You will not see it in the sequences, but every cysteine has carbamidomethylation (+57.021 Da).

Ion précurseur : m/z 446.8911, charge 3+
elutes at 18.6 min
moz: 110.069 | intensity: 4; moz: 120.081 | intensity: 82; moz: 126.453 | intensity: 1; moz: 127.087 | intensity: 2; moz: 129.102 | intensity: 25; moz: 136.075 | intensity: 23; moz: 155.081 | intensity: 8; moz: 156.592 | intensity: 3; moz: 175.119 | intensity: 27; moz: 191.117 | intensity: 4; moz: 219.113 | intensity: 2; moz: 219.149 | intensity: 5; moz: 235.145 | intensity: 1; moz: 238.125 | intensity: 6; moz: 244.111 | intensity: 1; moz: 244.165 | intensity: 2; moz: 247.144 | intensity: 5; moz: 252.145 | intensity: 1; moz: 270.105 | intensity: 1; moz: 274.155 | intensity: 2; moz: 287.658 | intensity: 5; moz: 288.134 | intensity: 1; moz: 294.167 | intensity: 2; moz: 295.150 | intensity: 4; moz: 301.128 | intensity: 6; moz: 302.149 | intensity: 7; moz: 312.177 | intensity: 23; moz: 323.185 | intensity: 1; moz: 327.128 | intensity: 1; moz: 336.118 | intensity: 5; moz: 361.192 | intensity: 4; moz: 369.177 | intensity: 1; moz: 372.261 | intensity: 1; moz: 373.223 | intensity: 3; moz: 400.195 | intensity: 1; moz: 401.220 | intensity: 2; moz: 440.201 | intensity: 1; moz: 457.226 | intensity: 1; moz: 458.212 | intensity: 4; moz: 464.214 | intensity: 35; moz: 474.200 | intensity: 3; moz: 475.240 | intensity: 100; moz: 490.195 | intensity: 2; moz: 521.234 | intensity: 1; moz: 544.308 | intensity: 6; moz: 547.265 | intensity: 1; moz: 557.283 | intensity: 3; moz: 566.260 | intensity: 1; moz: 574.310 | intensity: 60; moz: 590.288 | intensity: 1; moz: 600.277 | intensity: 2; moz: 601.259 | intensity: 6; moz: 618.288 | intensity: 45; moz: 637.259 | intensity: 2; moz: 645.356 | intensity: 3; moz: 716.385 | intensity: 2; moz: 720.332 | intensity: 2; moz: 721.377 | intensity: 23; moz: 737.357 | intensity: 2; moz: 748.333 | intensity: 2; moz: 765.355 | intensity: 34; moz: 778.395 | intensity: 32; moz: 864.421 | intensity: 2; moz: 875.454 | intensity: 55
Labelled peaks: 110.069: immonium H, 120.081: immonium F, 127.087: PG-28 internal, 136.075: immonium Y, 155.081: PG internal, 156.592: y2^2, 175.119: y1, 219.149: FV-28 internal, 238.125: y3^2, 247.144: FV internal, 274.155: b2-18, 287.658: y4^2, 294.167: y2-18, 295.150: y2-17, 301.128: YH internal, 302.149: PGF internal, 312.177: y2, 327.128: GDPG internal, 336.118: YGD internal, 361.192: y5^2, 400.195: VYH internal, 401.220: PGFV internal, 458.212: y3-17, 464.214: b4, 475.240: y3, 547.265: FVYH internal, 557.283: y4-17, 574.310: y4, 590.288: a6, 600.277: b6-18, 601.259: b6-17, 618.288: b6, 721.377: y5, 737.357: a7, 748.333: b7-17, 765.355: b7, 778.395: y6, 864.421: b8, 875.454: y7
Best hit: KYGDPGFVYHR (very strong)
PTMs: none
Formula: C63H87N17O16
Calculated monoisotopic mass: 1337.6517 Da
Intensity explained: 90%
Cleavages seen: 7 of 10
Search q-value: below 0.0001
Protein: Uncharacterized protein (SMACR_02840, A0A8S8ZV32)
Position in protein: 579-589
Species: Sordaria macrospora
Precursor neutral mass: 1337.651 Da
Order not fixed by the main ion series: K1-D4

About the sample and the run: Sample source (organism): Sordaria macrospora. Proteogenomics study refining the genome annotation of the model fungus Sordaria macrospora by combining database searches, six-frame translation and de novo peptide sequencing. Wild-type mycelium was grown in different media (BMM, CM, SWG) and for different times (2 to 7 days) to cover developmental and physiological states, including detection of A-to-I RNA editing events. Experimental condition: strain: R19027 (wild type); genotype: wild type; genome: PRJNA391581; material: mycelium; time: 7 days; medium: BMM liquid medium; method: trypsin digestion, pH 8. The peptides result from digestion with trypsin.